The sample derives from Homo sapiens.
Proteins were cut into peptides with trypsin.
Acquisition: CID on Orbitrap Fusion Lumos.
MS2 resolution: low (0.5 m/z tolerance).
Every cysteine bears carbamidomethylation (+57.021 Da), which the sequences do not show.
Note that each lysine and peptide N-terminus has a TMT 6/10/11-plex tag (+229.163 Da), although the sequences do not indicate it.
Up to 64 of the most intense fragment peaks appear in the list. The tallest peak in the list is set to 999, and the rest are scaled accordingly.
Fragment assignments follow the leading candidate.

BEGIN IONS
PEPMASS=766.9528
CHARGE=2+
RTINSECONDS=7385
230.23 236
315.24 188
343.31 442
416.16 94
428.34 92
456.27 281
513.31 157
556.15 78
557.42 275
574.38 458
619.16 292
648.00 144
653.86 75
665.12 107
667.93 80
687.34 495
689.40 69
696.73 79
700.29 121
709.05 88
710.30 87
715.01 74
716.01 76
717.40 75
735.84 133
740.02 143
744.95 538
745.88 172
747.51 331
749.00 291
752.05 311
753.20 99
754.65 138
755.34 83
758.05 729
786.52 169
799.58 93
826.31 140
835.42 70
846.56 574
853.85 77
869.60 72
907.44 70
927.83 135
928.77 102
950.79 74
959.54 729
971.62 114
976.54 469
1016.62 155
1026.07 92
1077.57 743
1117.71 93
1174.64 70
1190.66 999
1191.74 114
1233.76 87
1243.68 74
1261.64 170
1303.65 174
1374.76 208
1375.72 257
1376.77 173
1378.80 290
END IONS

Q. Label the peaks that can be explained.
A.
- y11, 1190.66
- y10, 1077.57
- prec-H2O++, 758.05
- b6, 959.54
- b5, 846.56
- y7, 687.34
- y9, 976.54
- y6, 574.38
- b1, 343.31
- b4, 747.51
- b2, 456.27
- b3, 557.42
- a1, 315.24
- b10, 1261.64
- y8, 786.52
- b7, 1016.62
- y11 isotope, 1191.74
- y4, 416.16
- b8, 1117.71
- a2, 428.34
- a10, 1233.76
- y6-H2O, 556.15
- b10-H2O, 1243.68
- b9, 1174.64

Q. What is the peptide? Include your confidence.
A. LLTW[+3.9949]VIGTGSPR [90%]